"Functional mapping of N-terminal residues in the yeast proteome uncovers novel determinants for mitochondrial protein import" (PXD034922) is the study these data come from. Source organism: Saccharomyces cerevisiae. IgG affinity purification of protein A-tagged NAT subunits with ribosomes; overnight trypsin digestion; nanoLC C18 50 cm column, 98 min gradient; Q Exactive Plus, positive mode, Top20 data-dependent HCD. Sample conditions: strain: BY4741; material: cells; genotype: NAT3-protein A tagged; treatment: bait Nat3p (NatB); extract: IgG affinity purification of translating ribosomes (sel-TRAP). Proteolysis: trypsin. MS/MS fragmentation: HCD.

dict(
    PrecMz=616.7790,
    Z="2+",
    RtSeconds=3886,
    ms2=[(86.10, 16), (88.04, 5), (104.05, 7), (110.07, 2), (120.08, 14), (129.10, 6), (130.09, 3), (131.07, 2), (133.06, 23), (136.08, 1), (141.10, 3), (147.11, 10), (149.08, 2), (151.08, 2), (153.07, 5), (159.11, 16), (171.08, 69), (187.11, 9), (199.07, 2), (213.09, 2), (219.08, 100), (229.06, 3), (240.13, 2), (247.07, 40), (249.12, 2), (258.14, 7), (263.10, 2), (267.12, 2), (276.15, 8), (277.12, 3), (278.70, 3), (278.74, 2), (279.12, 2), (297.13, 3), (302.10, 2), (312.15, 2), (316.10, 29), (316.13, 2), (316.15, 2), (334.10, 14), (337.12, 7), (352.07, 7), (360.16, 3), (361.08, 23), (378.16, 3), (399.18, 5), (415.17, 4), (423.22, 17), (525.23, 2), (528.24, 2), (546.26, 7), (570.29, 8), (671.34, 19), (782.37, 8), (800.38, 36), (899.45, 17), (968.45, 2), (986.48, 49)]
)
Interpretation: DMSVETFFEK, probability 99%
Mods: none | Calculated monoisotopic mass: 1231.5431 Da | Matched intensity: 69% | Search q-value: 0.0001 | Protein match: Nucleolar complex protein 2 (NOC2, P39744) | Position in protein: 68-77 | Precursor neutral mass: 1231.543 Da | Order not shown by the fragments: D1-M2
Peak annotations: a1 at 88.04, imm. M at 104.05, imm. F at 120.08, y1-H2O at 129.10, y1-NH3 at 130.09, y1 at 147.11, internal SV-CO at 159.11, internal SV at 187.11, a2 at 219.08, b2-H2O at 229.06, b2 at 247.07, internal TF at 249.12, y2-H2O at 258.14, y2 at 276.15, internal FE at 277.12, b3-H2O at 316.10, internal SVE at 316.15, b3 at 334.10, internal ETF-H2O at 360.16, internal ETF at 378.16, b4-H2O at 415.17, y3 at 423.22, internal ETFF at 525.23, y4 at 570.29, y5 at 671.34, y6-H2O at 782.37, y6 at 800.38, y7 at 899.45, y8 at 986.48